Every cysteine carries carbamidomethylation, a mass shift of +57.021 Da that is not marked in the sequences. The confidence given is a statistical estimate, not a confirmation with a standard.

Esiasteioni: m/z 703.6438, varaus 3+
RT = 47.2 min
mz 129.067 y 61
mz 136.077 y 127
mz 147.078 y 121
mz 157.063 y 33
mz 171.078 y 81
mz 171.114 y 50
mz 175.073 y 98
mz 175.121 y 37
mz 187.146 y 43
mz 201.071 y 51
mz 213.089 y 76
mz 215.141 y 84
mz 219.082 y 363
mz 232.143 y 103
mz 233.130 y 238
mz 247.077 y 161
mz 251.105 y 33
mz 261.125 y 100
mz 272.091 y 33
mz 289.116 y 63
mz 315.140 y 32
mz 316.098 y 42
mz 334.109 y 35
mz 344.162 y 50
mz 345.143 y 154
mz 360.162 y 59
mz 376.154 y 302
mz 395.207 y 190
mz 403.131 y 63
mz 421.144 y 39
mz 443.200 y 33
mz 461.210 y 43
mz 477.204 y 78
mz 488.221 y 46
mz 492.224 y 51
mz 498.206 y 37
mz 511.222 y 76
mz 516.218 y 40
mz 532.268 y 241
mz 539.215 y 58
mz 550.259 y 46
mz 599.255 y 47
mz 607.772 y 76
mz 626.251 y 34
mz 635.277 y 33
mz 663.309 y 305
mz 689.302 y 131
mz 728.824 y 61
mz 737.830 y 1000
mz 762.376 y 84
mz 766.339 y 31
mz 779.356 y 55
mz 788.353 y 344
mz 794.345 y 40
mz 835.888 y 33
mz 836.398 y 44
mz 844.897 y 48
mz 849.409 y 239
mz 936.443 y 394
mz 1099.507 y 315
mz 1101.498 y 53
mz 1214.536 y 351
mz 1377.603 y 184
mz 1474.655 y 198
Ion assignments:
mz,ion
175.121,y1 +R
232.143,y2 +G
395.207,y3 +Y
532.268,y4 +H
663.309,y5 +M
762.376,y6 +V
849.409,y7 +S
936.443,y8 +S
1099.507,y9 +Y
550.259,y9²⁺
1214.536,y10 +D
607.772,y10²⁺
1377.603,y11 +Y
689.302,y11²⁺
1474.655,y12 +P
737.830,y12²⁺
788.353,y13²⁺ +T
844.897,y14²⁺ +L
175.073,b2 +SS
421.144,b4 +N(deam)M
635.277,b6 +LT
599.255,y10-NH3²⁺
728.824,y12-H2O²⁺
779.356,y13-H2O²⁺
835.888,y14-H2O²⁺
157.063,b2-H2O
272.091,b3-H2O
403.131,b4-H2O
516.218,b5-H2O
147.078,a2
187.146,int LT-CO
215.141,int LT
219.082,int N(deam)M-CO
233.130,int PY-CO
247.077,int N(deam)M
251.105,int YS
261.125,int PY
316.098,int SN(deam)M-H2O
334.109,int SN(deam)M
360.162,int N(deam)ML
376.154,int PYD
461.210,int N(deam)MLT
477.204,int TPYD
539.215,int PYDY
626.251,int PYDYS
136.077,imm Y
836.398,y14-H2O²⁺ iso1
Putative IDs:
- SSN(deam)MLTPYDYSSVMHYGR	99%
Formula: C91H133N23O31S2
Calculated monoisotopic mass: 2107.8979 Da
Error: +5.5 ppm
Stretches of unproven order: N3-M4

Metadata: Sample source (organism): Homo sapiens. Note that fragmentation was by HCD.